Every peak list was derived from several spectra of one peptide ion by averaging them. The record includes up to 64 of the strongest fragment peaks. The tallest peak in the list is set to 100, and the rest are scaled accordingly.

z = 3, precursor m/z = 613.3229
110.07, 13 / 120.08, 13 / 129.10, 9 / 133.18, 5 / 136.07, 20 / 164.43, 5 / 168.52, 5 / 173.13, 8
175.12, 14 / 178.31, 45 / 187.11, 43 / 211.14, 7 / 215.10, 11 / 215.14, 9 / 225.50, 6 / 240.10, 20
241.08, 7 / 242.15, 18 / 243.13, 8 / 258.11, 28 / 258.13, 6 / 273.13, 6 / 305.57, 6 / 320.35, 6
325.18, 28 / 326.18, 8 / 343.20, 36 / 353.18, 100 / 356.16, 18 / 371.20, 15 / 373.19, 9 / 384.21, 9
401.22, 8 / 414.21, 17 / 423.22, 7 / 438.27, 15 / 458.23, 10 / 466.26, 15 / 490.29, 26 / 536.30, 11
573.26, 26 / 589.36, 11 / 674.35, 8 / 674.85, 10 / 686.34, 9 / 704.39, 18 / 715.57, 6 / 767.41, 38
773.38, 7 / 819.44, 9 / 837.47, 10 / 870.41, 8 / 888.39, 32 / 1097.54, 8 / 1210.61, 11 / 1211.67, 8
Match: IPPEVLTSLN(deam)SIDDPAR, 99%
Modified residues: deamidation on N10
Elemental formula: C80H132N20O29
Calculated monoisotopic mass: 1836.9469 Da
Bond coverage: 10 of 16
From protein: Lon protease (lon, P0A9M0)
Position in protein: 148-164
Taxon: Escherichia coli
Fragment matches: y1 = 175.12 | b2 = 211.14 | y3-NH3 = 326.18 | y3 = 343.20 | int PPEV = 423.22 | y4 = 458.23 | b5 = 536.30 | y5 = 573.26 | y6 = 686.34 | y7 = 773.38 | b8-H2O = 819.44 | b8 = 837.47 | y8-H2O = 870.41 | y8 = 888.39

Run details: The sample was obtained from Escherichia coli. How were the ions fragmented? By HCD.